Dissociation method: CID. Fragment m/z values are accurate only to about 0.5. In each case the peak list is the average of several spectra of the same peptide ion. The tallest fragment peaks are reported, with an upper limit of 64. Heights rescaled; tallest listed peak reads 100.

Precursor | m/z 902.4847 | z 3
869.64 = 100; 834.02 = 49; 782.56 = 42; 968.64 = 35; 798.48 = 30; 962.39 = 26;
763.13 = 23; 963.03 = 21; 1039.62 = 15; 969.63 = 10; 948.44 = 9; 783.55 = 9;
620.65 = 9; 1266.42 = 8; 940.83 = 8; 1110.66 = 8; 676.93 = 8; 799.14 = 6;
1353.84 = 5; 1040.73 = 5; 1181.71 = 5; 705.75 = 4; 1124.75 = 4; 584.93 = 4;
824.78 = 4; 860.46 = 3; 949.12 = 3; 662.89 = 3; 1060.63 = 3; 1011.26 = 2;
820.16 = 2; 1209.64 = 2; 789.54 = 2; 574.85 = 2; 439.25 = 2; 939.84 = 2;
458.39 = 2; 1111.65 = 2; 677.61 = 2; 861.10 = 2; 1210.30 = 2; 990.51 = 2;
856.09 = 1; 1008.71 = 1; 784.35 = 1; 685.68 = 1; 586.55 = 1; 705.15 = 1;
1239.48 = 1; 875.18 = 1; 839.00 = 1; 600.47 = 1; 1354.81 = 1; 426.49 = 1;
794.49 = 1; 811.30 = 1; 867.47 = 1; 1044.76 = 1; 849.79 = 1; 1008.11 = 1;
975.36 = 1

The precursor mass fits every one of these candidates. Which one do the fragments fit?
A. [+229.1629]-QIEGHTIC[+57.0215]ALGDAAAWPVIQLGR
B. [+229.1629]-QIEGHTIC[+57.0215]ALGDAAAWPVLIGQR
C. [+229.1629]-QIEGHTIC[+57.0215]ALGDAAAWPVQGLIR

Best fit: C
Tally of matched b and y ions: 26 for A, 26 for B and 29 for C.

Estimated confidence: firm, 99%
Peak assignments: 584.93 = b8(2+); 620.65 = b9(2+); 676.93 = b10(2+); 763.13 = b12(2+); 782.56 = y7; 783.55 = y7 M+1; 789.54 = b13-H2O(2+); 798.48 = b13(2+); 834.02 = b14(2+); 860.46 = b15-H2O(2+); 869.64 = b15(2+); 962.39 = b16(2+); 968.64 = y8; 969.63 = y8 M+1; 1011.26 = b17(2+); 1039.62 = y9; 1040.73 = y9 M+1; 1060.63 = b18(2+); 1110.66 = y10; 1111.65 = y10 M+1; 1124.75 = b19(2+); 1181.71 = y11; 1209.64 = b21(2+); 1266.42 = b22(2+); 1353.84 = y13; 1354.81 = y13 M+1